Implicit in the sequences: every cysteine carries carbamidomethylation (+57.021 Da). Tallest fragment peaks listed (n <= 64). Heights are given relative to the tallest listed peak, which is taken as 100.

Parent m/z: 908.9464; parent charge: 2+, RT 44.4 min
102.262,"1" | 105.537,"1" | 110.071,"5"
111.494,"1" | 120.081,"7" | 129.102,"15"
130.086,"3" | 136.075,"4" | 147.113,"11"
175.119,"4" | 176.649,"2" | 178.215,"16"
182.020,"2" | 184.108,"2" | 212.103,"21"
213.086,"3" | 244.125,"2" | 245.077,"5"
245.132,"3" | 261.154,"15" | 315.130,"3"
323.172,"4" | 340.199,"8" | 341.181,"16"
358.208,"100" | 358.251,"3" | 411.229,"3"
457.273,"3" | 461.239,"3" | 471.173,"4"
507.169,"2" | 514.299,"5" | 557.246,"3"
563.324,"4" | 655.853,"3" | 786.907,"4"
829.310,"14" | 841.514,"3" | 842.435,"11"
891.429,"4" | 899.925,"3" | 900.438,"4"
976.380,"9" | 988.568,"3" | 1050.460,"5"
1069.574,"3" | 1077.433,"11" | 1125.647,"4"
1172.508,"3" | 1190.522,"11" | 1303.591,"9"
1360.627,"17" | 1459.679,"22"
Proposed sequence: DEFDNAHFTLLGVPNK
Conf.: near certain, 99%
Mods: none; Elemental formula: C82H121N21O26; Theoretical neutral mass: 1815.8792 Da; Intensity explained: 83%; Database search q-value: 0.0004; Observed mass: 1815.878 Da
Assigned peaks: y3 358.208, b13 1459.679, PN internal 212.103, b12 1360.627, y3-NH3 341.181, y2 261.154, y1-H2O 129.102, b7 829.310, b10 1190.522, b9 1077.433, y15-H2O++ 842.435, y1 147.113, b8 976.380, b11 1303.591, y3-H2O 340.199, imm(F) 120.081, imm(H) 110.071, b2 245.077, y5 514.299, y14++ 786.907, precursor-NH3++ 900.438, y10 1125.647, y10++ 563.324, y9 988.568, precursor-H2O++ 899.925, y12++ 655.853, y4 457.273, b10-H2O 1172.508, y8 841.514, y1-NH3 130.086, b4 507.169, PN-CO internal 184.108, y2-NH3 244.125

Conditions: Recorded for this sample: run type: standard; material: synthetic tryptic peptide pool. Instrument = Orbitrap Fusion ETD; fragmentation = HCD. The sample consists of synthetic peptides.